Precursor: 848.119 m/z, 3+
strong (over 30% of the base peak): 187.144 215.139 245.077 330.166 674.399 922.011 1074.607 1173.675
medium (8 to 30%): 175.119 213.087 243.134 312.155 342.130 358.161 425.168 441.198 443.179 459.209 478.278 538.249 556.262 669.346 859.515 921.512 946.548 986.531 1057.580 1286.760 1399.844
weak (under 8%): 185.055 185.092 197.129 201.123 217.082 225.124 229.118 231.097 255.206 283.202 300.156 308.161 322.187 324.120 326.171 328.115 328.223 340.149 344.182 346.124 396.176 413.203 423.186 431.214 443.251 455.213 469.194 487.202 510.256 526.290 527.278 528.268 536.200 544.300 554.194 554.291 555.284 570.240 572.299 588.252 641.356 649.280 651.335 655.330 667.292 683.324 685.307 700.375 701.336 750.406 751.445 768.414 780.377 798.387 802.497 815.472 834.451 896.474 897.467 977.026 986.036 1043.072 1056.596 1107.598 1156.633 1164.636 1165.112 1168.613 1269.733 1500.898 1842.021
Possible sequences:
1) TLDELEPDETLLVQSGKPVGVFR, probability 99%
Mods: none; Calculated mass: 2541.3326 Da; Observed mass: 2541.335 Da; Order not fixed by the main ion series: T1-L2, P18-V19, G20-V21
Assignments: 187.144 -> a(2); 1074.607 -> y(10); 245.077 -> DE internal; 674.399 -> y(6); 1173.675 -> y(11); 922.011 -> y(17)^2+ 13C; 215.139 -> b(2); 330.166 -> b(3); 946.548 -> y(9); 921.512 -> y(17)^2+; 358.161 -> LDE internal; 1286.760 -> y(12); 459.209 -> b(4); 342.130 -> EPD internal; 859.515 -> y(8); 669.346 -> PDETLL internal; 441.198 -> b(4)-H2O; 443.179 -> PDET internal; 556.262 -> PDETL internal; 243.134 -> EL internal; 213.087 -> PD internal; 175.119 -> y(1); 986.531 -> y(18)^2+ 13C; 1399.844 -> y(13); 1057.580 -> y(10)-NH3; 478.278 -> y(4); 312.155 -> b(3)-H2O; 322.187 -> y(2); 326.171 -> ETL-H2O internal; 1842.021 -> y(17); 229.118 -> LD internal; 217.082 -> DE-CO internal; 487.202 -> DELE internal; 683.324 -> b(6)-H2O; 1500.898 -> y(14); 986.036 -> y(18)^2+; 431.214 -> a(4); 701.336 -> b(6); 197.129 -> b(2)-H2O; 977.026 -> y(18)-H2O^2+; 802.497 -> y(7); 780.377 -> b(7)-H2O; 340.149 -> LDE-H2O internal; 328.115 -> DET-H2O internal; 225.124 -> EL-H2O internal; 344.182 -> ETL internal; 346.124 -> DET internal; 1056.596 -> y(10)-H2O; 798.387 -> b(7); 455.213 -> LEPD internal; 231.097 -> ET internal; 328.223 -> TLL internal; 815.472 -> y(15)^2+; 324.120 -> EPD-H2O internal; 185.092 -> PD-CO internal; 1269.733 -> y(12)-NH3; 201.123 -> LD-CO internal

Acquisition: In terms of species, the sample is from Microbacterium sp. The study examines the proteome of Microbacterium sp. HG3 exposed to 10 µM uranyl nitrate compared with unexposed control cultures. Samples were taken 30 min, 4 h and 24 h after exposure, and spectra were searched against a protein database derived from the strain's complete genome. Sample details: strain: HG3. The enzyme used for digestion was trypsin. Acquisition was done on Q Exactive HF.